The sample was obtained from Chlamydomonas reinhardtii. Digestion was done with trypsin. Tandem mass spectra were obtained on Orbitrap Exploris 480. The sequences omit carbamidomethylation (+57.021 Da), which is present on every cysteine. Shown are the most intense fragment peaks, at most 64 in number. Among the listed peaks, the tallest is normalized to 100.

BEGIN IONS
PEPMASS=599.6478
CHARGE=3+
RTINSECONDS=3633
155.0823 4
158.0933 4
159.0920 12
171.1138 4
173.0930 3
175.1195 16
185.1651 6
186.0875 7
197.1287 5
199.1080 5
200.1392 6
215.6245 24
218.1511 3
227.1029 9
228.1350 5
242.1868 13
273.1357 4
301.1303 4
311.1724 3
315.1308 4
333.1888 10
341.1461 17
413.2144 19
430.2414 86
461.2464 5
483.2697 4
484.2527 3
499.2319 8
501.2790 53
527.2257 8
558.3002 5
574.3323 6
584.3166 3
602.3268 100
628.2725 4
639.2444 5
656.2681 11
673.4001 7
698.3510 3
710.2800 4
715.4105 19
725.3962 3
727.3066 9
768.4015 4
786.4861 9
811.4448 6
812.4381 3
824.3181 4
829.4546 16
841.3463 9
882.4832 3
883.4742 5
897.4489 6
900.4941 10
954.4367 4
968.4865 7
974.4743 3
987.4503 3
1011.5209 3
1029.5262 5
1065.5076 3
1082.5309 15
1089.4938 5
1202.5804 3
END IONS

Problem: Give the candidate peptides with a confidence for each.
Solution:
* LKPENWEANLTAPGTR | 0.99

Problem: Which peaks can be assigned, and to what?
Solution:
m/z 175.1195: y1
m/z 333.1888: y3
m/z 430.2414: y4
m/z 215.6245: y4++
m/z 501.2790: y5
m/z 602.3268: y6
m/z 715.4105: y7
m/z 829.4546: y8
m/z 900.4941: y9
m/z 1029.5262: y10
m/z 242.1868: b2
m/z 768.4015: b6
m/z 897.4489: b7
m/z 968.4865: b8
m/z 1082.5309: b9
m/z 158.0933: y1-NH3
m/z 413.2144: y4-NH3
m/z 483.2697: y5-H2O
m/z 484.2527: y5-NH3
m/z 584.3166: y6-H2O
m/z 811.4448: y8-H2O
m/z 882.4832: y9-H2O
m/z 1011.5209: y10-H2O
m/z 1065.5076: b9-NH3
m/z 155.0823: PG internal
m/z 173.0930: TA internal
m/z 186.0875: AN internal
m/z 199.1080: PE-CO internal
m/z 200.1392: NL-CO internal
m/z 227.1029: PE internal
m/z 228.1350: NL internal
m/z 273.1357: NW-CO internal
m/z 301.1303: NW internal
m/z 341.1461: PEN internal
m/z 527.2257: PENW internal
m/z 656.2681: PENWE internal
m/z 727.3066: PENWEA internal
m/z 159.0920: immonium W
Likely co-fragmented peptide: ENAVLVLGATGR, charge 2, m/z 600.34; its peaks: b3 315.1308, y5 461.2464, y6 574.3323, y7 673.4001, y8 786.4861